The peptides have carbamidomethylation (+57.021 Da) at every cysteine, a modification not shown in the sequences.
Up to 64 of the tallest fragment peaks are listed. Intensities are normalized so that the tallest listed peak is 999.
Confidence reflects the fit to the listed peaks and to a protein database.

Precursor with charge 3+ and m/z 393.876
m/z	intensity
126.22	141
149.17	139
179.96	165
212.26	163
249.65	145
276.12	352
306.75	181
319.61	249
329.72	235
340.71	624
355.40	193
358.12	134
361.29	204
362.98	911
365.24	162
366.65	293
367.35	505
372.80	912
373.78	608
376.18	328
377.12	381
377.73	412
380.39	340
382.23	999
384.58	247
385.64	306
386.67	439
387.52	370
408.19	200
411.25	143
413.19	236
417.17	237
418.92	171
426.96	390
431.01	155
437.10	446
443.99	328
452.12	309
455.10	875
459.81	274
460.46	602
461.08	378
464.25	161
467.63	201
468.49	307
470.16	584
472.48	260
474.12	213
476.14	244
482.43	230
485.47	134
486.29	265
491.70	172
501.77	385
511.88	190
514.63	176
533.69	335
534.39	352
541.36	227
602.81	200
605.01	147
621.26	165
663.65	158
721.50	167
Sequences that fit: {"NKPSNPSPNPK": "highly likely, 95%"}
Modified residues: none | Elemental formula: C50H82N16O17 | Theoretical neutral mass: 1178.6044 Da | Intensity explained: 11% | Bonds covered: 6 of 10
Ions assigned: 319.61 = b6++, 358.12 = y3, 377.12 = y7++, 455.10 = y4, 533.69 = y10++, 541.36 = b5

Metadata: Sampled organism(s): Trichococcus patagoniensis. Recorded for this sample: strain: DSM 18806T; material: cells; treatment: growth at 30 °C; extract: French press lysate, in-gel tryptic digest; fraction: gel slice a. The proteins had been digested by trypsin. Data were collected with CID fragmentation on LTQ Orbitrap. Fragment tolerance: 0.5 m/z.